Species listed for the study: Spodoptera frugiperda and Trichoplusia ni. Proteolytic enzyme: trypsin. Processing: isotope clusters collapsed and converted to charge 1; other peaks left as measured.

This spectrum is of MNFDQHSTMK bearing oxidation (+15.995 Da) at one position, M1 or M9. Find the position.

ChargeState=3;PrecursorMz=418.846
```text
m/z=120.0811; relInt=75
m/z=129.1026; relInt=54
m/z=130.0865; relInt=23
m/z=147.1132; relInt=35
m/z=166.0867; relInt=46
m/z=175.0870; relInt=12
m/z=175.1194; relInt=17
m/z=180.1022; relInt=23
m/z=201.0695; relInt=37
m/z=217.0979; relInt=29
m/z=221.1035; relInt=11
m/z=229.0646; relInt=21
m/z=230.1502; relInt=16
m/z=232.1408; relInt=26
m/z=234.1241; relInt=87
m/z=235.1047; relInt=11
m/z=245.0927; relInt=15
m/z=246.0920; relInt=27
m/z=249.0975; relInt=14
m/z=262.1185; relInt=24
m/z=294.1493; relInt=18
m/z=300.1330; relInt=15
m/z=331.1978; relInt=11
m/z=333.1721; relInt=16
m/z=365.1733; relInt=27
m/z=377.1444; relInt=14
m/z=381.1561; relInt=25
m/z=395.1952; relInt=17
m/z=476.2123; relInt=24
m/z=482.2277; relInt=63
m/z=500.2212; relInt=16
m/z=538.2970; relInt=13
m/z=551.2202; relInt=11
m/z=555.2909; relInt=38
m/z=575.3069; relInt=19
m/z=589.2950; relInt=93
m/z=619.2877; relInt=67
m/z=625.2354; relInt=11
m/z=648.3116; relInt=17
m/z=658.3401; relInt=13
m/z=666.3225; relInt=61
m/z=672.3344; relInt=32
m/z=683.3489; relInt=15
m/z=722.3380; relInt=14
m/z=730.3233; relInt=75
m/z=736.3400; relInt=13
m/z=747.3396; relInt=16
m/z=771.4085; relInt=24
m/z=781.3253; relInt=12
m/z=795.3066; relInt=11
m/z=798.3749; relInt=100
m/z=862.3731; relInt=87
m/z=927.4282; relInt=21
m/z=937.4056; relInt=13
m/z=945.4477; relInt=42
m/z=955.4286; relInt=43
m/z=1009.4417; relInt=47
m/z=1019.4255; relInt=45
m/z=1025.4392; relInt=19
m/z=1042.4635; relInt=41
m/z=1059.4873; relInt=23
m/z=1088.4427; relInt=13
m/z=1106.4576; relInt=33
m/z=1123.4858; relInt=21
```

MNFDQHSTM(+15.99)K, modified at M9. Supporting ion data: y_4 at 482.2277, y_5 at 619.2877 and y_7 at 862.3731. Fit: M9, not M1.

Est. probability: 99%
Assigned peaks:
- F immonium, 120.0811
- y_1-H2O, 129.1026
- y_1-NH3, 130.0865
- y_1, 147.1132
- b_2-NH3, 229.0646
- y_2-CH4SO, 230.1502
- b_2, 246.0920
- y_2, 294.1493
- y_3-CH4SO, 331.1978
- y_6-H2O(2+), 365.1733
- int(NFD), 377.1444
- y_3, 395.1952
- y_4, 482.2277
- y_5-CH4SO, 555.2909
- y_5, 619.2877
- y_6-CH4SO, 683.3489
- y_6-NH3, 730.3233
- y_6, 747.3396
- y_7-CH4SO, 798.3749
- y_7, 862.3731
- y_8-CH4SO, 945.4477
- y_8, 1009.4417
- y_9-CH4SO, 1059.4873
- y_9-NH3, 1106.4576
- y_9, 1123.4858